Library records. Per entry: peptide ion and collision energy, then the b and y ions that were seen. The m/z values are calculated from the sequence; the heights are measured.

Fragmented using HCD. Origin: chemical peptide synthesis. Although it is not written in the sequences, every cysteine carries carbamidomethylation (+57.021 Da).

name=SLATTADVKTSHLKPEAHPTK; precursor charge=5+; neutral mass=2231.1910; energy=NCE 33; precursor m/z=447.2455
147.113 = 661 (y1) | 201.123 = 771 (b2) | 248.160 = 141 (y2) | 277.158 = 98 (y5++) | 345.213 = 796 (y3)
390.206 = 321 (y7++) | 524.967 = 225 (y14+++) | 553.309 = 232 (y5) | 563.309 = 308 (y15+++) | 579.325 = 189 (y10++)
584.316 = 128 (b17+++) | 586.988 = 281 (y16+++) | 620.671 = 326 (y17+++) | 673.365 = 386 (y12++) | 737.412 = 343 (y13++)
779.405 = 1000 (y7) | 786.946 = 117 (y14++) | 844.460 = 231 (y15++) | 879.979 = 142 (y16++) | 907.500 = 152 (y8)

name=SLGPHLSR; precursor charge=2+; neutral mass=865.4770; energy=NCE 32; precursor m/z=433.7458
175.119 = 101 (y1) | 201.123 = 244 (b2) | 256.651 = 557 (y4++) | 258.145 = 54 (b3) | 262.151 = 163 (y2)
305.177 = 467 (y5++) | 333.688 = 805 (y6++) | 355.198 = 9 (b4) | 375.235 = 371 (y3) | 390.230 = 163 (y7++)
492.257 = 38 (b5) | 512.294 = 344 (y4) | 605.341 = 7 (b6) | 609.347 = 305 (y5) | 666.368 = 1000 (y6)
692.373 = 6 (b7) | 779.452 = 15 (y7)

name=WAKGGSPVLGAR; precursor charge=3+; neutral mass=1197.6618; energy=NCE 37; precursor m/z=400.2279
175.119 = 366 (y1) | 208.634 = 11 (y4++) | 246.156 = 44 (y2) | 258.124 = 38 (b2) | 294.150 = 8 (b6++)
303.178 = 580 (y3) | 306.695 = 10 (y6++) | 342.677 = 17 (b7++) | 386.219 = 11 (b3) | 416.262 = 1000 (y4)
443.240 = 15 (b4) | 471.280 = 11 (y10++) | 500.262 = 14 (b5) | 515.330 = 178 (y5) | 587.294 = 178 (b6)
612.383 = 47 (y6) | 684.346 = 6 (b7) | 756.436 = 9 (y8) | 783.415 = 15 (b8) | 813.458 = 50 (y9)

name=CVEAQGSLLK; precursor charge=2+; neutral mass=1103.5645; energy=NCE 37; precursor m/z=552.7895
147.113 = 400 (y1) | 260.106 = 611 (b2) | 260.197 = 303 (y2) | 373.281 = 173 (y3) | 389.149 = 290 (b3)
460.186 = 52 (b4) | 460.313 = 135 (y4) | 517.334 = 442 (y5) | 645.266 = 24 (b6) | 645.393 = 198 (y6)
716.430 = 532 (y7) | 845.473 = 1000 (y8) | 944.541 = 117 (y9)

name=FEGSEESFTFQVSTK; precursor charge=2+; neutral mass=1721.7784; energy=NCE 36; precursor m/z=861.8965
147.113 = 346 (y1) | 248.160 = 296 (y2) | 277.118 = 1000 (b2) | 334.140 = 342 (b3) | 335.193 = 918 (y3)
421.172 = 52 (b4) | 434.261 = 599 (y4) | 550.214 = 29 (b5) | 562.320 = 353 (y5) | 709.388 = 441 (y6)
810.436 = 467 (y7) | 957.504 = 247 (y8) | 1044.536 = 403 (y9) | 1173.579 = 192 (y10) | 1302.621 = 86 (y11)
1389.653 = 44 (y12) | 1446.675 = 98 (y13)

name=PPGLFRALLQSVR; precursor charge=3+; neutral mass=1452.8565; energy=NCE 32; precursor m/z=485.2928
175.119 = 35 (y1) | 195.113 = 7 (b2) | 245.143 = 1 (y4++) | 274.187 = 3 (y2) | 301.685 = 1 (y5++)
334.698 = 2 (b6++) | 361.219 = 13 (y3) | 365.218 = 2 (b4) | 426.758 = 4 (b8++) | 471.796 = 5 (y8++)
483.300 = 2 (b9++) | 489.278 = 28 (y4) | 545.330 = 31 (y9++) | 547.329 = 5 (b10++) | 590.846 = 6 (b11++)
601.872 = 44 (y10++) | 602.362 = 45 (y5) | 630.383 = 261 (y11++) | 678.909 = 1000 (y12++) | 715.446 = 8 (y6)
786.483 = 18 (y7)

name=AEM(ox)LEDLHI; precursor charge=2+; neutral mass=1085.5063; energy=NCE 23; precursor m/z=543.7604
132.102 = 64 (y1) | 201.087 = 428 (b2) | 269.161 = 105 (y2) | 348.122 = 387 (b3) | 382.245 = 175 (y3)
443.721 = 1000 (y7++) | 461.206 = 106 (b4) | 478.213 = 91 (b8++) | 497.272 = 229 (y4) | 508.242 = 154 (y8++)
590.249 = 85 (b5) | 626.314 = 444 (y5) | 705.276 = 60 (b6) | 739.398 = 662 (y6) | 818.360 = 47 (b7)
886.434 = 751 (y7)

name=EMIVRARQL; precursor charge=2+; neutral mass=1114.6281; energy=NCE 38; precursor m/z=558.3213
132.102 = 267 (y1) | 260.160 = 53 (y2) | 261.090 = 1000 (b2) | 322.204 = 29 (y5++) | 371.738 = 122 (y6++)
374.174 = 167 (b3) | 416.262 = 107 (y3) | 428.280 = 78 (y7++) | 428.745 = 828 (b7++) | 473.243 = 25 (b4)
487.299 = 403 (y4) | 492.774 = 541 (b8++) | 493.800 = 551 (y8++) | 629.344 = 128 (b5) | 643.400 = 54 (y5)
742.468 = 86 (y6) | 855.552 = 51 (y7) | 856.482 = 101 (b7) | 986.593 = 17 (y8)

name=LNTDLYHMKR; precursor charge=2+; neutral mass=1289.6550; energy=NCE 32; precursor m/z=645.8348
175.119 = 780 (y1) | 228.134 = 724 (b2) | 303.214 = 225 (y2) | 329.182 = 120 (b3) | 367.692 = 69 (y5++)
424.234 = 266 (y6++) | 434.254 = 519 (y3) | 444.209 = 363 (b4) | 481.747 = 221 (y7++) | 532.271 = 829 (y8++)
557.293 = 109 (b5) | 571.313 = 885 (y4) | 589.293 = 863 (y9++) | 734.377 = 1000 (y5) | 847.461 = 702 (y6)
857.415 = 95 (b7) | 962.488 = 546 (y7) | 1063.535 = 857 (y8) | 1116.551 = 85 (b9) | 1177.578 = 195 (y9)

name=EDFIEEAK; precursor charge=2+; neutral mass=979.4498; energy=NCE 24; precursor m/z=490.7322
147.113 = 135 (y1) | 218.150 = 168 (y2) | 245.077 = 146 (b2) | 295.163 = 37 (y5++) | 347.193 = 175 (y3)
368.697 = 212 (y6++) | 392.145 = 42 (b3) | 476.235 = 1000 (y4) | 589.319 = 477 (y5) | 736.388 = 292 (y6)
851.415 = 62 (y7)